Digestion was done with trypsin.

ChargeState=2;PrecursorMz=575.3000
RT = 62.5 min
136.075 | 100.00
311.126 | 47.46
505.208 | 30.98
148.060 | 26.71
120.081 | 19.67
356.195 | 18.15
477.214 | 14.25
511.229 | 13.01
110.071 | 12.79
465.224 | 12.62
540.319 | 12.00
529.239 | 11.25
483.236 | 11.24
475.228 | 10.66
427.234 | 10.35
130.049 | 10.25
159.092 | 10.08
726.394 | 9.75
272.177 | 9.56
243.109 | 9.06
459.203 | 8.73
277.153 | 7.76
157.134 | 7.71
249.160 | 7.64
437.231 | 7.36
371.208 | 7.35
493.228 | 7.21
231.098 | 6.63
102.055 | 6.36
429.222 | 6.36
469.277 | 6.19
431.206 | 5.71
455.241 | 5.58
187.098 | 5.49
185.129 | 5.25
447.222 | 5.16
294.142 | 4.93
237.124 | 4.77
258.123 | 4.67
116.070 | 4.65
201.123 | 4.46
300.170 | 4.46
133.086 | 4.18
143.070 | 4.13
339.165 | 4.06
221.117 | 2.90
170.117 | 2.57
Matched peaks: y1 148.060, y2 311.126, b3 356.195, b4 469.277, b5 540.319, b6 726.394, y1-18 130.049, b3-17 339.165, internal-LA-28 157.134, internal-LA 185.129, internal-NQ 243.109, internal-IY-28 249.160, internal-AW 258.123, internal-WI-28 272.177, internal-IY 277.153, internal-WI 300.170, internal-LAW 371.208, internal-NQLA 427.234, Imm-E 102.055, Imm-Y 136.075, Imm-W 159.092
Proposed peptides:
1. LNQLAWIYE (prob. 0.99)
Explained intensity: 59%
Cleavages seen: 6 of 8
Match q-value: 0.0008
Order not fixed by the main ion series: L1-Q3